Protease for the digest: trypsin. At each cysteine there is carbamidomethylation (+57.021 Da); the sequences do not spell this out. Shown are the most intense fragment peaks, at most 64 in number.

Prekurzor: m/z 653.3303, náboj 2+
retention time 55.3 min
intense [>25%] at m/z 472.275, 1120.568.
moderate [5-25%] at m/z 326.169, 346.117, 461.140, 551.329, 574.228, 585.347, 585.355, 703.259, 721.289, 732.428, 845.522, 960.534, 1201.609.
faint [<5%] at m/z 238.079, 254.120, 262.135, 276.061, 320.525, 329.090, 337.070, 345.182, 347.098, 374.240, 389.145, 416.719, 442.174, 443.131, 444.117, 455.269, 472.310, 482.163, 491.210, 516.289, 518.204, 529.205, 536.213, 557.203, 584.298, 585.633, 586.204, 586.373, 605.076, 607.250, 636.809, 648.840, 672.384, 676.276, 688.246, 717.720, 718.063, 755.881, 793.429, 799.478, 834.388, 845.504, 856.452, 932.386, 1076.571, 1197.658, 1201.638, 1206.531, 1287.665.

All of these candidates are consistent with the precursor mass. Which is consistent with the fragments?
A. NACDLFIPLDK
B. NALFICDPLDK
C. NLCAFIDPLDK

The peptide is NACDLFIPLDK (A). Tally of matched b and y ions: 12 for A, 4 for B and 3 for C.

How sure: confident
Peak identities:
- 262.135: y2
- 326.169: int. PLD
- 329.090: b3-17
- 346.117: b3
- 374.240: int. LFI
- 389.145: int. CDL
- 443.131: b4-18
- 444.117: b4-17
- 461.140: b4
- 472.275: y4
- 536.213: int. CDLF
- 557.203: b5-17
- 574.228: b5
- 585.355: y5
- 721.289: b6
- 732.428: y6
- 834.388: b7
- 845.522: y7
- 960.534: y8
- 1120.568: y9